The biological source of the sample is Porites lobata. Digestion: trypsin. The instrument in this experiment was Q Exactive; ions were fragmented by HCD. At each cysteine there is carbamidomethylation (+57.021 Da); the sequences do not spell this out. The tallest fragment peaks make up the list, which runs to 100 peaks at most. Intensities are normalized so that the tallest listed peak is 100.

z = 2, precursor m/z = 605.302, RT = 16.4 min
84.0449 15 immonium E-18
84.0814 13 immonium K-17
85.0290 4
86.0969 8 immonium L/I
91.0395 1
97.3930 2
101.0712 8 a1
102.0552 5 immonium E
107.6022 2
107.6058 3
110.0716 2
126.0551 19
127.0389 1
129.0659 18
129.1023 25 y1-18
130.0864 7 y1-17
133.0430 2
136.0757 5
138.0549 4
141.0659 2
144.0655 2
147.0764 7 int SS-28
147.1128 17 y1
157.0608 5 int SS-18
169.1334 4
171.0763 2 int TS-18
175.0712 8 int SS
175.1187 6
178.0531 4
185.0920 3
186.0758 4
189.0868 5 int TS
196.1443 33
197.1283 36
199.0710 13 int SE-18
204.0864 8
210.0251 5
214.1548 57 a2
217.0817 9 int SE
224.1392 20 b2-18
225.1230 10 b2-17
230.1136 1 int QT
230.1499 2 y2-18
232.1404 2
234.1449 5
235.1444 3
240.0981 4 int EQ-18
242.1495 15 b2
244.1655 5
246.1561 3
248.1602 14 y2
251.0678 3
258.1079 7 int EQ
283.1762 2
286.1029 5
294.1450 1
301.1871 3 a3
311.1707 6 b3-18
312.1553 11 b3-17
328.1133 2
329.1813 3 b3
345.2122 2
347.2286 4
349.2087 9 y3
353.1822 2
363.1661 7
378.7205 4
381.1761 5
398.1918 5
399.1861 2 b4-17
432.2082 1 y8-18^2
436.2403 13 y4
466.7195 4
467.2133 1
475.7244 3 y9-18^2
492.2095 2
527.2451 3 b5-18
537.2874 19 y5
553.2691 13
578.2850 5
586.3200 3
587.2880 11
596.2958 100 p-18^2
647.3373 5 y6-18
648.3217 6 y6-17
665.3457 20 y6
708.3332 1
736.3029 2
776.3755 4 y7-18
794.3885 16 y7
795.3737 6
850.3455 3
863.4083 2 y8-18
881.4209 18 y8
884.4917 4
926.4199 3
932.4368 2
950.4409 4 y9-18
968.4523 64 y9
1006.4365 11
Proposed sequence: QISSEQTSTTK
Probability: 0.99
Mods: none; Chemical formula: C48H84N14O22; Calculated mass: 1208.5885 Da; Explained intensity: 66%; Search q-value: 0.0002; Protein: Intersectin-1 (PLOB_00026975, A0ABN8RWF5); Residues: 796-806; Observed mass: 1208.589 Da; Order not shown by the fragments: Q1-I2